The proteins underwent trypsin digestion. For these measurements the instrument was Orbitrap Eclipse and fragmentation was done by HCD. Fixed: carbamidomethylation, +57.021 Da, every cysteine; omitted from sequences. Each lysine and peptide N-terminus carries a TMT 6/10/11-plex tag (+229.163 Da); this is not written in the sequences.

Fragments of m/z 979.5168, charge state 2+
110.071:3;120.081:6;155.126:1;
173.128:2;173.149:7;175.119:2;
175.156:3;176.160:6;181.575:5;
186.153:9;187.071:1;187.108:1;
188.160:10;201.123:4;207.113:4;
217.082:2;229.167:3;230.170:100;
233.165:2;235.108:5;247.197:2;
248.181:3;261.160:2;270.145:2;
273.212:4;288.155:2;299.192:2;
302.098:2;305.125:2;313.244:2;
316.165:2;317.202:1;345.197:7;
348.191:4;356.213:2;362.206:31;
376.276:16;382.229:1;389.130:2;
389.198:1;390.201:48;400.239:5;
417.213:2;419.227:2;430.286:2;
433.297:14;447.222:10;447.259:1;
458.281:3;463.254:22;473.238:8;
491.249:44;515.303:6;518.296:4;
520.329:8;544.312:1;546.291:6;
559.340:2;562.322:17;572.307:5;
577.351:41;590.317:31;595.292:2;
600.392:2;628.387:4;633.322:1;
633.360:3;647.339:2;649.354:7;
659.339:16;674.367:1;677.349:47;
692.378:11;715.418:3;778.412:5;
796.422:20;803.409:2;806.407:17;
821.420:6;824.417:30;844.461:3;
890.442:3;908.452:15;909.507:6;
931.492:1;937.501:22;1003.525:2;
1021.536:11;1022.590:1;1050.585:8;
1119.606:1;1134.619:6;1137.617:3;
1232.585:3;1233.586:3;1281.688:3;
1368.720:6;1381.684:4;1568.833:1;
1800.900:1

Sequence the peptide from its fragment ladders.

The precursor at m/z 979.5168, charge 2+, has a neutral mass of 1957.019 Da.

For the y series, read from the C-terminus and start from water plus a proton (19.018):
y1 376.276: +357.258 = K(+229.16)
y2 433.297: +57.021 = G
y3 520.329: +87.032 = S
y4 577.351: +57.022 = G
y5 692.378: +115.027 = D
y6 821.420: +129.042 = E
y7 908.452: +87.032 = S
y8 1021.536: +113.084 = L/I
y9 1134.619: +113.083 = L/I
y10 1281.688: +147.069 = F
y11 1368.720: +87.032 = S
y13 1568.833: +200.113 = tentatively L/I + S, or T + V, order unknown
MH+ exceeds the last y ion by 389.19, corresponding to C(+57.02) with the terminal +229.16

Reading the b ions from the N-terminus, with a proton (1.007) as the start:
b1 390.201: +389.194 = C(+57.02) with the terminal +229.16
b2 491.249: +101.048 = T
b3 590.317: +99.068 = V
b4 677.349: +87.032 = S
b5 824.417: +147.068 = F
b6 937.501: +113.084 = L/I
b7 1050.585: +113.084 = L/I
b8 1137.617: +87.032 = S
b10 1381.684: +244.067 = tentatively D + E, order unknown

matched_peptide = CTVSFLLSEDGSGK; calculated_mass = 1957.023 Da. The mass differences alone cannot distinguish L from I.

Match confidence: 0.99
Peak annotations:
m/z 376.276: y1
m/z 433.297: y2
m/z 520.329: y3
m/z 577.351: y4
m/z 692.378: y5
m/z 821.420: y6
m/z 908.452: y7
m/z 1021.536: y8
m/z 1134.619: y9
m/z 1281.688: y10
m/z 1368.720: y11
m/z 1568.833: y13
m/z 390.201: b1
m/z 491.249: b2
m/z 590.317: b3
m/z 677.349: b4
m/z 824.417: b5
m/z 937.501: b6
m/z 1050.585: b7
m/z 1137.617: b8
m/z 1381.684: b10
m/z 559.340: y4-H2O
m/z 674.367: y5-H2O
m/z 803.409: y6-H2O
m/z 890.442: y7-H2O
m/z 1003.525: y8-H2O
m/z 473.238: b2-H2O
m/z 572.307: b3-H2O
m/z 659.339: b4-H2O
m/z 806.407: b5-H2O
m/z 1119.606: b8-H2O
m/z 362.206: a1
m/z 463.254: a2
m/z 562.322: a3
m/z 649.354: a4
m/z 796.422: a5
m/z 909.507: a6
m/z 1022.590: a7
m/z 173.128: int TV-CO
m/z 187.108: int VS
m/z 201.123: int TV
m/z 207.113: int SF-CO
m/z 217.082: int SE
m/z 233.165: int FL-CO
m/z 235.108: int SF
m/z 261.160: int FL
m/z 270.145: int TVS-H2O
m/z 288.155: int TVS
m/z 302.098: int EDG
m/z 348.191: int SFL
m/z 389.130: int SEDG
m/z 447.259: int VSFL
m/z 120.081: imm. F
m/z 230.170: intact tag